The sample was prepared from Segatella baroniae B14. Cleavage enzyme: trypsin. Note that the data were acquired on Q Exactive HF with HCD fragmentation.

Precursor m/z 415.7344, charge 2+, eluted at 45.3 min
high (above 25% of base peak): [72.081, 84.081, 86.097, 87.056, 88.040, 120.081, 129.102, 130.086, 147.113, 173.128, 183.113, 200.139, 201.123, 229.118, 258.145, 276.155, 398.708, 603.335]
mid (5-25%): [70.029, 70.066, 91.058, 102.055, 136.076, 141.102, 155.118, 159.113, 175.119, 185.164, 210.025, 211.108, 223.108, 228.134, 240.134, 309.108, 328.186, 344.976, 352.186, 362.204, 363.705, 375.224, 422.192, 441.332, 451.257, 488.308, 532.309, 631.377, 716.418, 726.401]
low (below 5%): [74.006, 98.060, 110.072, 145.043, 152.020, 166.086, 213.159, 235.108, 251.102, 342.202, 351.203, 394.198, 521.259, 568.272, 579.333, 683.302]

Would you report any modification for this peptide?
No, none to report.

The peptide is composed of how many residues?
Its length is 7 residues.

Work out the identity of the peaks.
147.11 = y1 +K; 276.16 = y2 +E; 375.22 = y3 +V; 488.31 = y4 +L; 603.34 = y5 +D; 716.42 = y6 +L; 228.13 = b2 +NL; 129.10 = y1-H2O; 130.09 = y1-NH3; 258.15 = y2-H2O; 211.11 = b2-NH3; 87.06 = a1; 200.14 = a2; 185.16 = internal LV-CO; 201.12 = internal LD-CO; 213.16 = internal LV; 229.12 = internal LD; 328.19 = internal DLV; 342.20 = internal LDL; 72.08 = imm. V; 84.08 = imm. K-NH3; 86.10 = imm. L/I; 88.04 = imm. D; 102.06 = imm. E

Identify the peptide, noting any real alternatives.
NLDLVEK, almost certain